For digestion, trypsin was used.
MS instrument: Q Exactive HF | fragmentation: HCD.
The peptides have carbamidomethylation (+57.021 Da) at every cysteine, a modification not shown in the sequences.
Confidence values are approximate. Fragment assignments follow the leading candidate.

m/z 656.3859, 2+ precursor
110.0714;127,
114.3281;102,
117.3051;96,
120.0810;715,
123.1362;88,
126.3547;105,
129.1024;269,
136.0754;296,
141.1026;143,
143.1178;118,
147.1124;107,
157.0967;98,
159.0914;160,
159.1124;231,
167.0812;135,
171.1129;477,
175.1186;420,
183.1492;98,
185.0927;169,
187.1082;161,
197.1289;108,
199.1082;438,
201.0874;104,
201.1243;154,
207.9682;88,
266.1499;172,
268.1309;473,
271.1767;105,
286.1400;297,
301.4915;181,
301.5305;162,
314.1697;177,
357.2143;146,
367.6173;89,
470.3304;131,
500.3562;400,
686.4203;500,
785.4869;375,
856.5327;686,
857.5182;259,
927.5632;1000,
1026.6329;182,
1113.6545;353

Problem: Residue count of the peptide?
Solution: Peptide length = 13 residues.

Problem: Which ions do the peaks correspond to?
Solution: int(PS-CO) at 157.0967, int(SV-CO) at 159.1124, int(PS-H2O) at 167.0812, a(2) at 171.1129, y(1) at 175.1186, int(PS) at 185.0927, int(SV) at 187.1082, b(2) at 199.1082, b(3)-H2O at 268.1309, y(2)-NH3 at 271.1767, b(3) at 286.1400, y(4) at 500.3562, y(6) at 686.4203, y(7) at 785.4869, y(8) at 856.5327, y(9) at 927.5632, y(10) at 1026.6329, y(11) at 1113.6545

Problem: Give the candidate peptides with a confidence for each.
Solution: TPSVAAVADVLIR 99%